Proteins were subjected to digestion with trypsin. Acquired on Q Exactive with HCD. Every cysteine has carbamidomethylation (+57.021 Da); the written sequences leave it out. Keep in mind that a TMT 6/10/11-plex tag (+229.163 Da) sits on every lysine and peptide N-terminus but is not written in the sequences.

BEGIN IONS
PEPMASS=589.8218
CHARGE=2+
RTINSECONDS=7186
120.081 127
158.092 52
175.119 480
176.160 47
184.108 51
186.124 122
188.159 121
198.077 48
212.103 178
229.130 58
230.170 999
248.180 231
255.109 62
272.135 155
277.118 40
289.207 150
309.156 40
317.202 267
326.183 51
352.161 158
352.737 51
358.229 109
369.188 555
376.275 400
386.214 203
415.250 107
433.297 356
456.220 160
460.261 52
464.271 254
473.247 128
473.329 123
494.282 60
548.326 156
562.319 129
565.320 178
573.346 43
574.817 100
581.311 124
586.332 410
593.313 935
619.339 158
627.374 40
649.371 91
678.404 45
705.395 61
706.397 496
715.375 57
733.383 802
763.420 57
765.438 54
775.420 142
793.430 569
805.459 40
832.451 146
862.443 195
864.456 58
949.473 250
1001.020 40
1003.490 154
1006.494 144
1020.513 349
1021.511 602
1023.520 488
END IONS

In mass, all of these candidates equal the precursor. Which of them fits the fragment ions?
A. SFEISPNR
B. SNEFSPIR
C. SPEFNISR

SFEISPNR (A).

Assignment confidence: almost certain, 99%
Matched peaks: {"immonium F": 120.081, "y1-NH3": 158.092, "y1": 175.119, "int. PN-CO": 184.108, "int. PN": 212.103, "tag ion": 230.170, "y2-NH3": 272.135, "int. FE": 277.118, "a1": 289.207, "b1": 317.202, "y3-NH3": 369.188, "y3": 386.214, "y4-NH3": 456.220, "b2": 464.271, "y4": 473.247, "a3": 565.320, "prec-NH3++": 581.311, "y5": 586.332, "b3": 593.313, "a4": 678.404, "b4": 706.397, "y6": 715.375, "a5": 765.438, "b5-H2O": 775.420, "b5": 793.430, "y7": 862.443}